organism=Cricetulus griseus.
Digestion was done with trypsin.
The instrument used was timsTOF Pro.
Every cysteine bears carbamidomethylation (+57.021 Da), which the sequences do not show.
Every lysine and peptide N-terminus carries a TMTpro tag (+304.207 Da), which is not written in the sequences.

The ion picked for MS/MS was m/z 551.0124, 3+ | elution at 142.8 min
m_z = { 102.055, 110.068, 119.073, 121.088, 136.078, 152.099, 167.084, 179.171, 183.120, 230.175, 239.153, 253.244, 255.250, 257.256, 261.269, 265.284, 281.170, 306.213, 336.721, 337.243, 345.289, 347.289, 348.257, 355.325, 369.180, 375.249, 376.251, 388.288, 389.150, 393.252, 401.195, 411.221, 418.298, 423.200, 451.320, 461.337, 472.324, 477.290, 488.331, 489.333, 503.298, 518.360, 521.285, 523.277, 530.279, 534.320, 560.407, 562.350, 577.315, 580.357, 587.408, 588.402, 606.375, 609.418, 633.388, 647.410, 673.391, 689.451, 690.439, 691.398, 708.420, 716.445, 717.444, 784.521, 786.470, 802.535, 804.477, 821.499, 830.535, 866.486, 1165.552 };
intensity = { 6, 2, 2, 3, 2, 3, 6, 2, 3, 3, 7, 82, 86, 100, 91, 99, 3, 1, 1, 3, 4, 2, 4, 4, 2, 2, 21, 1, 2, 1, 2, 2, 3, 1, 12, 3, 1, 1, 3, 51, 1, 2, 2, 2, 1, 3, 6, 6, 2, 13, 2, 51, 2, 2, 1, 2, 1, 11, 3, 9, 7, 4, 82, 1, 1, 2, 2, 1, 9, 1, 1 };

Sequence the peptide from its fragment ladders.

For the precursor at m/z 551.0124 in charge state 3+, the neutral mass is 1650.015 Da.

y ladder, starting at 19.018 for water plus a proton, read from the C-terminus:
y1 451.320: +432.302 = K(+304.21)
y2 580.357: +129.037 = E
y3 708.420: +128.063 = Q
y4 821.499: +113.079 = L/I
From the last y ion up to MH+: 829.52 = residues left unassigned

b series, N-terminal end first, starting from the mass of a proton (1.007):
b1 376.251: +375.244 = A with the terminal +304.21
b2 489.333: +113.082 = L/I
b3 588.402: +99.069 = V
b4 717.444: +129.042 = E
b5 830.535: +113.091 = L/I

For the matched peptide, ALVELLQEK, the calculated mass is 1650.021 Da. These steps cannot tell L from I.

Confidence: secure
Fragment matches:
- y1, 451.320
- y2, 580.357
- y3, 708.420
- y4, 821.499
- b1, 376.251
- b2, 489.333
- b3, 588.402
- b4, 717.444
- b5, 830.535
- y2-H2O, 562.350
- y3-NH3, 691.398
- y4-NH3, 804.477
- a1, 348.257
- a2, 461.337
- a3, 560.407
- a4, 689.451
- a5, 802.535
- imm. E, 102.055